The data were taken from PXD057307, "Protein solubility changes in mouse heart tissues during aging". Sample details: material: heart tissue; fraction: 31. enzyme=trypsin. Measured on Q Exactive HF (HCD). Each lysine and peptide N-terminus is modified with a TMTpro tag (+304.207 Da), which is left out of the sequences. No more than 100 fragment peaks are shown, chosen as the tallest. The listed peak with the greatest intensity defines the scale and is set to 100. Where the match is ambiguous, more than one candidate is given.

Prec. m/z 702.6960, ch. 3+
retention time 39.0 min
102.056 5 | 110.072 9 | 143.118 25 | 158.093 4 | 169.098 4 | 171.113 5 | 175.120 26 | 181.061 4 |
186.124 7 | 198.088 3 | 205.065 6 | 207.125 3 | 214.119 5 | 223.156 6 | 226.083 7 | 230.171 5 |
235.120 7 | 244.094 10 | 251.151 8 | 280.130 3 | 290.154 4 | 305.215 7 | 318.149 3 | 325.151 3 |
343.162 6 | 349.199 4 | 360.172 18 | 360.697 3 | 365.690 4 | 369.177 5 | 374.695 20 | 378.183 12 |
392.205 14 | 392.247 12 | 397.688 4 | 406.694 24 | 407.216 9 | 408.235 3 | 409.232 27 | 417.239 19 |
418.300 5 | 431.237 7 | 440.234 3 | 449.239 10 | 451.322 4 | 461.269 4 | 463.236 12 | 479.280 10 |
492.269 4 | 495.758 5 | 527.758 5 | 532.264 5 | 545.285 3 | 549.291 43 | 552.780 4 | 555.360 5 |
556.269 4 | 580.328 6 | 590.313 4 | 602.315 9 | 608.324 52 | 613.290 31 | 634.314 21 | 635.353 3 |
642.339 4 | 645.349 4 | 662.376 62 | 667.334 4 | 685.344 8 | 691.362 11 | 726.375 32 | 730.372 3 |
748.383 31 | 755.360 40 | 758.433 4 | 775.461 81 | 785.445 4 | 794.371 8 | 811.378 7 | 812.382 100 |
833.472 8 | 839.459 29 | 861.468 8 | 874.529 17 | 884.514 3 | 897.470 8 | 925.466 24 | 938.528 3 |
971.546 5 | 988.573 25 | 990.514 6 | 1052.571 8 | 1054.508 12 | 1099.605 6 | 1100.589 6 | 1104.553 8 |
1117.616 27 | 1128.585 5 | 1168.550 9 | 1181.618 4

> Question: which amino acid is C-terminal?
Arginine [R].

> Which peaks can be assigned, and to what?
immonium E = 102.056, immonium H = 110.072, y1-NH3 = 158.093, y1 = 175.120, tag ion = 305.215, int(M(+15.99)GI) = 318.149, int(ENV-H2O) = 325.151, int(ENV) = 343.162, y3-NH3 = 392.205, b1 = 392.247, y3 = 409.232, int(ILGM(+15.99)) = 431.237, b2-H2O = 461.269, b2 = 479.280, y4-CH4SO = 492.269, y5-CH4SO = 549.291, y4 = 556.269, a3 = 580.328, b3-H2O = 590.313, b3 = 608.324, y5 = 613.290, y6-CH4SO = 662.376, b4-CH4SO = 691.362, y6 = 726.375, b5-CH4SO = 748.383, b4 = 755.360, y7-CH4SO = 775.461, b5-H2O = 794.371, b5 = 812.382, y7 = 839.459, b6-CH4SO = 861.468, y8-CH4SO = 874.529, a6 = 897.470, b6 = 925.466, y8 = 938.528, y9-CH4SO = 988.573, b7-CH4SO = 990.514, y9 = 1052.571, b7 = 1054.508, b8-CH4SO = 1104.553, y10-CH4SO = 1117.616, b8 = 1168.550, y10 = 1181.618

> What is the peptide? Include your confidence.
SSEM(+15.99)GIENVILGM(+15.99)PHR
Assignment confidence: 0.99

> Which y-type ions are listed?
y1, y3, y4, y5, y6, y7, y8, y9 and y10.

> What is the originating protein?
2-oxoglutarate dehydrogenase-like, mitochondrial (Ogdhl, E9Q7L0), residues 303 to 318.